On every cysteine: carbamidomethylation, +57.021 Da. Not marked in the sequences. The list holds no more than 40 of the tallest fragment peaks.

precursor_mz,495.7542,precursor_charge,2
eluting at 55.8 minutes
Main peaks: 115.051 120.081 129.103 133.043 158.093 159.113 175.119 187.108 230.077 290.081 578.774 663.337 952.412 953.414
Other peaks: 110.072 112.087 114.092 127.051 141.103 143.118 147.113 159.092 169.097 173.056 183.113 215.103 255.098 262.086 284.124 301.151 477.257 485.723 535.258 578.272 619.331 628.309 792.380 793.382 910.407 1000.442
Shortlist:
#1 [Acetyl]-TEVEETLK	probable
Elemental formula: C42H71N9O18 | Monoisotopic mass: 989.4917 Da | Error: +2.2 ppm | Bonds covered: 2 of 7 | Protein: Dynein light chain roadblock-type 2 (Dynlrb2, Q9DAJ5) | Protein's organism: Mus musculus | Neutral mass: 989.494 Da | Residues the ladder does not order: T1-V3, E4-L7
Fragment ions: 129.103 y1-18, 147.113 y1, 255.098 b2-18, 619.331 y5

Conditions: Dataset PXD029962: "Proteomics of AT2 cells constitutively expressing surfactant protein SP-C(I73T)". Organism(s): Mus musculus. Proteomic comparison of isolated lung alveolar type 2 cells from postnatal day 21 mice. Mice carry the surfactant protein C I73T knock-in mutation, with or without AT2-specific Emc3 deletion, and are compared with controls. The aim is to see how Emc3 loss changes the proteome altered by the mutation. Sample details: strain: C57BL/6J; material: isolated lung alveolar type 2 cells; genotype: wild type (WT/CreERT). The proteins were cleaved with trypsin. Instrument used: Q Exactive HF. Fragmentation used: HCD.